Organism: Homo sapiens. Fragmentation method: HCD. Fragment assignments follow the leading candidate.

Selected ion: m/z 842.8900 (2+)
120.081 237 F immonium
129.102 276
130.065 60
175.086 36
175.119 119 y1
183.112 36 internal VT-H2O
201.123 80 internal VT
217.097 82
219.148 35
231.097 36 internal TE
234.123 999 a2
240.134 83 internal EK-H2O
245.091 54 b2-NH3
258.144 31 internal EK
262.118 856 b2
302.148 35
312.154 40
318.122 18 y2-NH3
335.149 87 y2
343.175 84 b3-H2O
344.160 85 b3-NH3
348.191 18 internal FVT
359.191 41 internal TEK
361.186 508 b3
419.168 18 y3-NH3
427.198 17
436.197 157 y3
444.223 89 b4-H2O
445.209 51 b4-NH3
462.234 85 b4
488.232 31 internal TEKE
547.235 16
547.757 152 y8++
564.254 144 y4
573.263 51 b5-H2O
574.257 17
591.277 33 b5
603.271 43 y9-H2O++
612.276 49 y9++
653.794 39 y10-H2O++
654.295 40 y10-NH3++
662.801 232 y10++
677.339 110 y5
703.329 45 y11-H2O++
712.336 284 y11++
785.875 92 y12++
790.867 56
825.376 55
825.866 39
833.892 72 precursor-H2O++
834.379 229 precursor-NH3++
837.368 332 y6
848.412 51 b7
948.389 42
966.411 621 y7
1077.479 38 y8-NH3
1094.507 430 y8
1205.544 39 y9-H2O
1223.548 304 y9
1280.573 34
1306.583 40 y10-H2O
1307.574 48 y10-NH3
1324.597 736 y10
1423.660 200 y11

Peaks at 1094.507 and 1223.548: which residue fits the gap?
The interval measures 129.041 and matches glutamate (E), residue mass 129.043.

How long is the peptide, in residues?
13 residues in total.

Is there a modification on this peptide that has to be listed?
Affirmative: carbamidomethylation on C8 and carbamidomethylation on C12.

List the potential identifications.
NFVTEKEC(+57.02)LQTC(+57.02)R
ID confidence: almost certain, 99%

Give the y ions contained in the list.
y1, y2, y3, y4, y5, y6, y7, y8, y9, y10, y11 and y12.